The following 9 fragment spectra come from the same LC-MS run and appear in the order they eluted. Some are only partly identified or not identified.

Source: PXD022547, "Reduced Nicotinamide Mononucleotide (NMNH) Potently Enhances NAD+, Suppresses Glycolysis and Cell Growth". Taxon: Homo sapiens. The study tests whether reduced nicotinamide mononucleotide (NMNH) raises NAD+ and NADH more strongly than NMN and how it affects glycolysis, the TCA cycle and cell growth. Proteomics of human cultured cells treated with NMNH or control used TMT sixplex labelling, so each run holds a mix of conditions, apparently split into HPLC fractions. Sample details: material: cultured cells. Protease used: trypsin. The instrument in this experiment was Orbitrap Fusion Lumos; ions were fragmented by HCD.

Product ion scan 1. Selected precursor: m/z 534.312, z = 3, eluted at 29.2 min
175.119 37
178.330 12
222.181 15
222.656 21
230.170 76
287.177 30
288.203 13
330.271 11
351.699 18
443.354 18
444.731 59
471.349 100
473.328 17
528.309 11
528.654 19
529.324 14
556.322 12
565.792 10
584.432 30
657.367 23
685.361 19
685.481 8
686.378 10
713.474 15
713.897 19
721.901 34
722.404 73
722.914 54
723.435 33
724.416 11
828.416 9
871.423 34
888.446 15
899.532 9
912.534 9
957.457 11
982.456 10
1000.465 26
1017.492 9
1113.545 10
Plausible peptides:
* (tmt)-KLLEGEEERLR (prob. 75%)
* K(tmt)LLEGEEERLR (prob. 25%)
The fragments leave the site open.
Species: Homo sapiens
Precursor neutral mass: 1599.914 Da
Fragment ions (best match):
471.349  b2
230.170  whole tag
444.731  y7(2+)
175.119  y1
871.423  y7-NH3
584.432  b3
287.177  y4(2+)
1000.465  y8-NH3
657.367  b9(2+)
222.656  y3(2+)
685.361  y5-NH3
351.699  y5(2+)
443.354  a2
888.446  y7
713.474  b4
288.203  y2
556.322  y4-NH3
330.271  a1
528.309  p-H2O(3+)
565.792  y9(2+)
1113.545  y9-NH3
899.532  b6
1017.492  y8
685.481  a4

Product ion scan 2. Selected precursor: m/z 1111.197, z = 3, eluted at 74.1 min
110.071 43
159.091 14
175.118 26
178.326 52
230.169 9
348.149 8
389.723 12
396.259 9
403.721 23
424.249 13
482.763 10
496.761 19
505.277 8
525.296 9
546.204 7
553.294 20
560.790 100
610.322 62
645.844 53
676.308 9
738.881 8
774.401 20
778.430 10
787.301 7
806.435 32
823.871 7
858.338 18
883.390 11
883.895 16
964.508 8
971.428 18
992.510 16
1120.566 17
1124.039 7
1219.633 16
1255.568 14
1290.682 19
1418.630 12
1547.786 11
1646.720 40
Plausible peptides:
* (tmt)-GHEGPVWQVAWAHPMYGNILASC(cam)SYDR as its M+1 isotope (prob. 99%)
Species: Homo sapiens
Precursor neutral mass: 3330.569 Da (M+1 peak)
Stretches of unproven order: G1-H2, P5-V6, P14-M15, G17-N18, S22-D26
Fragment ions:
560.790  b8(2+)
610.322  b4
645.844  b10(2+)
110.071  imm H
1646.720  y14
806.435  b6
175.118  y1
403.721  b6(2+)
774.401  b12(2+)
553.294  b3
1290.682  b10
496.761  b7(2+)
971.428  y8
858.338  y7
1120.566  b8
883.895  y15-NH3(2+)
992.510  b7
1219.633  b9
1255.568  y11
159.091  imm W
424.249  b2
1418.630  y12
1547.786  b12
883.390  y15-H2O(2+)
396.259  a2
230.169  whole tag
525.296  a3
676.308  internal-PMYGNI
738.881  b11(2+)
787.301  y6
1124.039  b18(2+)
823.871  y14(2+)

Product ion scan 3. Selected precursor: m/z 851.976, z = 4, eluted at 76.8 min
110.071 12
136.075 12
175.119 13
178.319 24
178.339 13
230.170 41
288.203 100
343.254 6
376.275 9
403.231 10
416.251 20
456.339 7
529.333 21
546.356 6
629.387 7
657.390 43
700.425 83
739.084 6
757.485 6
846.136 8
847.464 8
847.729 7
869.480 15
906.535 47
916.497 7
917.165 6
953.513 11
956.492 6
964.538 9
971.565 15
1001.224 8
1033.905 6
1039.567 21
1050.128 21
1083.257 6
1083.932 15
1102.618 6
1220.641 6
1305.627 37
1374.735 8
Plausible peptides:
* (tmt)-WLQPDSYADPQK(tmt)TSLILNK(tmt)DDIR as its M+1 isotope (prob. 90%)
Species: Homo sapiens
Precursor neutral mass: 3403.875 Da (M+1 peak)
Stretches of unproven order: P4-D5, Y7-D9, P10-D20
Fragment ions:
288.203  y2
700.425  y14(3+)
657.390  b3
230.170  whole tag
1305.627  b9
529.333  b2
1039.567  b21(3+)
1050.128  y14(2+)
416.251  b1
869.480  b5
175.119  y1
136.075  imm Y
403.231  y3
1001.224  b20(3+)
847.464  p-NH3(4+)
629.387  a3
916.497  y20(3+)
956.492  b6

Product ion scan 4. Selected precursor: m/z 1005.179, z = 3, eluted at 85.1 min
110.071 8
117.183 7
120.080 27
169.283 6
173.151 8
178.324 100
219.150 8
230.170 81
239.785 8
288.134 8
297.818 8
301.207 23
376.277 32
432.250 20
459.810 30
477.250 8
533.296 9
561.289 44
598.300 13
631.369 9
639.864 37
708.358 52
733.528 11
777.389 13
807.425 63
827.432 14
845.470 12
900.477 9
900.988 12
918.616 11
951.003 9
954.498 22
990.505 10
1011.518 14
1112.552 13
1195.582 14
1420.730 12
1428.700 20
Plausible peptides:
* (tmt)-AMEFVFGTTFVC(cam)DNMDNAK(tmt)K(tmt) as its M+1 isotope (prob. 99%)
Species: Homo sapiens
Precursor neutral mass: 3012.515 Da (M+1 peak)
Stretches of unproven order: F10-V11, C12-D13, N14-D16, N17-A18
Fragment ions:
230.170  whole tag
807.425  b5
708.358  b4
561.289  b3
639.864  y7(2+)
376.277  y1
459.810  y4(2+)
120.080  imm F
301.207  b1
954.498  b6
432.250  b2
1011.518  b7
1195.582  b9-H2O
1112.552  b8
777.389  y9(2+)
733.528  y2
918.616  y4
533.296  a3
951.003  y12(2+)
900.477  y11(2+)

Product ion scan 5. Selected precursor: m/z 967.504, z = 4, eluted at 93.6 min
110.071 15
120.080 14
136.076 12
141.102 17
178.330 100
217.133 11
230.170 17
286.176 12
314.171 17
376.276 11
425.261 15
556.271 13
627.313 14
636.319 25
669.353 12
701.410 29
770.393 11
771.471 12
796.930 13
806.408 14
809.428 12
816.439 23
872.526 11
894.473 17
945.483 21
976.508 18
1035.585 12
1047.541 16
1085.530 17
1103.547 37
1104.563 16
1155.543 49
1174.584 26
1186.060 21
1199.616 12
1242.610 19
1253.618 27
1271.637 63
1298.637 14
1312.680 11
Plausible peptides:
* (tmt)-GK(tmt)NQAFIEMN(deam)TEEAANTM(ox)VNYYTSVTPVLR (prob. 40%)
* (tmt)-GK(tmt)N(deam)QAFIEMNTEEAANTM(ox)VNYYTSVTPVLR (prob. 30%)
* (tmt)-GK(tmt)NQ(deam)AFIEMNTEEAANTM(ox)VNYYTSVTPVLR (prob. 5%)
Precursor neutral mass: 3865.987 Da
Fragment ions (best match):
976.508  b13(2+)
230.170  whole tag
1104.563  b16(2+)
1047.541  b15(2+)
120.080  imm F
796.930  b10(2+)
136.076  imm Y
1035.585  y9
771.471  y7
1312.680  y11
872.526  y8

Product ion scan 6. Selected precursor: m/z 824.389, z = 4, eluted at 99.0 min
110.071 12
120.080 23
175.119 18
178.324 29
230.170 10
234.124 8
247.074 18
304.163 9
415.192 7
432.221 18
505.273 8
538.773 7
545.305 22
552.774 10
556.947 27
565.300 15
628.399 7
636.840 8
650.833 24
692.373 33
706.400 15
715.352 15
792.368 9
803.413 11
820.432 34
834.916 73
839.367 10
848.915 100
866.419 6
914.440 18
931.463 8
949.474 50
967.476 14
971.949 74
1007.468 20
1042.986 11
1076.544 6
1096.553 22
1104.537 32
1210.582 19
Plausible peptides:
* (tmt)-FTLDC(cam)THPVED(-h2o)GIMDAANFEQFLQER (prob. 85%)
Species: Homo sapiens
Precursor neutral mass: 3293.527 Da
Stretches of unproven order: F1-D4, C5-T6, P8-V9, D11-G12
Fragment ions:
848.915  b13(2+)
971.949  b15(2+)
949.474  y7
820.432  y6
692.373  y5
1104.537  b7
650.833  b9(2+)
120.080  imm F
545.305  y4
1096.553  y8
1007.468  b16(2+)
1210.582  y9
432.221  y3
175.119  y1
247.074  internal-MD
914.440  b14(2+)
715.352  b10(2+)
706.400  b4
967.476  b6
110.071  imm H
1042.986  b17(2+)
803.413  y6-NH3
230.170  whole tag
552.774  b7(2+)
304.163  y2
792.368  b12(2+)
931.463  y7-H2O
415.192  y3-NH3
1076.544  a7

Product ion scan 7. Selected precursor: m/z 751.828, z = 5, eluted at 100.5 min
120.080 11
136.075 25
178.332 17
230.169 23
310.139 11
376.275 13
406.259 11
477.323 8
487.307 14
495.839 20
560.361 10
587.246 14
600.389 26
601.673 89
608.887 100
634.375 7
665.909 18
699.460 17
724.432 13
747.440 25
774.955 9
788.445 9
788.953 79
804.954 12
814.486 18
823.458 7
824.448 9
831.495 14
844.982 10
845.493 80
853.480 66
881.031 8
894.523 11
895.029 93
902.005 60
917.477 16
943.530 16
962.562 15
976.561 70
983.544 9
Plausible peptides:
* (tmt)-LGSLVDEFK(tmt)ELVYPPDYNPEGK(tmt)VTK(tmt) as its M+1 isotope (prob. 99%)
Species: Homo sapiens
Precursor neutral mass: 3754.104 Da (M+1 peak)
Stretches of unproven order: L1-S3, F8-K9, G21-V23
Fragment ions:
608.887  y7(2+)
895.029  b12(2+)
601.673  y12(3+)
845.493  b11(2+)
788.953  b10(2+)
976.561  b13(2+)
853.480  y11(2+)
902.005  y12(2+)
600.389  b4
136.075  imm Y
747.440  y9(2+)
230.169  whole tag
495.839  y5(2+)
665.909  y8(2+)
814.486  b6
699.460  b5
943.530  b7
587.246  internal-PPDYN
487.307  b3
724.432  b9(2+)
376.275  y1
804.954  y10(2+)
406.259  y7(3+)
120.080  imm F
310.139  internal-PPD
560.361  y6(2+)
983.544  y13(2+)
477.323  y2
634.375  internal-EFK(tmt)

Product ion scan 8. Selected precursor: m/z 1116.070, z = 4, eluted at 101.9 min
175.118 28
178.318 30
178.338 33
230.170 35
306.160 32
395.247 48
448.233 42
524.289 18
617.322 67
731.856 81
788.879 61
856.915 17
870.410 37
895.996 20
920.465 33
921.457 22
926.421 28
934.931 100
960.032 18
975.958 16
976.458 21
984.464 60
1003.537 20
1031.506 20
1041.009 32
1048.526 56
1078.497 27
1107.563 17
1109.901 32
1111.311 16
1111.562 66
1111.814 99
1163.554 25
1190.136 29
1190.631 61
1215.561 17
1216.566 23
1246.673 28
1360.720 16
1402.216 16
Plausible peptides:
* (tmt)-SK(tmt)DEEADNDNYEVLFNLEELK(tmt)LDQPFIDC(cam)IR as its M+2 isotope (prob. 90%)
Species: Homo sapiens
Precursor neutral mass: 4460.251 Da (M+2 peak)
Stretches of unproven order: S1-D3, A6-D7, N8-D9, F15-L22, P25-D28, C29-I30
Fragment ions:
934.931  b12(2+)
1111.814  p-NH3(4+) 13C2
731.856  b9(2+)
617.322  b7(2+)
1111.562  p-NH3(4+) 13C
1190.631  y17(2+) 13C
788.879  b10(2+)
984.464  b13(2+)
1048.526  y8
395.247  b3(2+)
448.233  y3
870.410  b11(2+)
230.170  whole tag
920.465  y7
1041.009  b14(2+)
1190.136  y17(2+)
926.421  b12-NH3(2+)
1246.673  y18(2+)
175.118  y1
1163.554  y9
976.458  b13-NH3(2+) 13C
1031.506  y8-NH3
524.289  b5(2+)
1111.311  p-NH3(4+)
1360.720  y20(2+)
975.958  b13-NH3(2+)

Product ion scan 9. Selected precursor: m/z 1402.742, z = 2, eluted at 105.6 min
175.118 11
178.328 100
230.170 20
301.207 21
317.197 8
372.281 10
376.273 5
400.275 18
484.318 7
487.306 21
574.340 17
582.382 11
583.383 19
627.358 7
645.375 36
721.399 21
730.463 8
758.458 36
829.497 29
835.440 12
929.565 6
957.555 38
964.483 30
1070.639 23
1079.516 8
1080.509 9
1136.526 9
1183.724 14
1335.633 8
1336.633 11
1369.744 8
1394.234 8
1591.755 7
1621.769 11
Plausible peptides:
* (tmt)-AVSSAIAQLLGEVAQGN(deam)ENYAGIAAR as its M+1 isotope (prob. 90%)
Species: Homo sapiens
Precursor neutral mass: 2803.469 Da (M+1 peak)
Stretches of unproven order: G11-V13, A14-Q15, Y20-A25
Fragment ions:
957.555  b8
758.458  b6
645.375  b5
964.483  y9
829.497  b7
1070.639  b9
721.399  y7
487.306  b3
301.207  b1
230.170  whole tag
400.275  b2
574.340  b4
1183.724  b10
835.440  y8
175.118  y1
1336.633  y13 13C
372.281  a2
1136.526  y11
730.463  a6
1079.516  y10
1335.633  y13
929.565  a8